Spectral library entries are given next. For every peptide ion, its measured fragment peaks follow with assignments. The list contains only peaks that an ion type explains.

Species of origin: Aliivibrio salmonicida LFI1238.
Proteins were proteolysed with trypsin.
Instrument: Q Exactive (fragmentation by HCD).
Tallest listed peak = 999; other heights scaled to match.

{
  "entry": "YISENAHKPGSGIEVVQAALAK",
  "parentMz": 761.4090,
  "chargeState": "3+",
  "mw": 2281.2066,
  "productMz": [189.087, 200.103, 200.139, 201.123, 209.103, 217.082, 218.150, 228.134, 249.160, 266.161, 271.140, 277.154, 299.135, 323.146, 331.124, 331.234, 337.198, 346.176, 364.186, 370.208, 384.224, 402.161, 402.271, 412.218, 451.241, 473.308, 541.262, 584.339, 601.367, 669.364, 670.384, 700.434, 734.429, 742.362, 742.864, 791.896, 799.503, 815.366, 841.428, 895.498, 928.545, 943.463, 995.031, 1003.537, 1004.038, 1098.652, 1339.758, 1467.853, 1468.855],
  "h": [33, 27, 31, 51, 52, 55, 139, 42, 999, 154, 34, 199, 28, 27, 45, 89, 31, 26, 44, 26, 48, 41, 74, 39, 28, 91, 36, 39, 101, 41, 37, 149, 50, 29, 31, 40, 108, 34, 31, 31, 128, 51, 29, 159, 216, 25, 334, 31, 32],
  "ann": ["internal SE-CO", "internal QA", "y2-H2O+", "y2-NH3+", "internal AH", "internal SE", "y2+", "internal VQ", "a2+", "internal HK", "internal QAA", "b2+", "internal PGSG", "internal NAH", "internal SEN", "y3+", "internal AHK", "b3-H2O+", "b3+", "internal KPGS", "internal QAAL", "internal SENA", "y4+", "internal PGSGI", "internal NAHK", "y5+", "internal PGSGIE", "y6-NH3+", "y6+", "y20+++", "y14++", "y7+", "y15++", "b14++", "b14++ M+1", "b15++", "y8+", "b7+", "b16++", "y18++", "y9+", "b8+", "y20-NH3++", "y20++", "y20++ M+1", "y11+", "y14+", "y15+", "y15+ M+1"]
}
Match probability: 0.99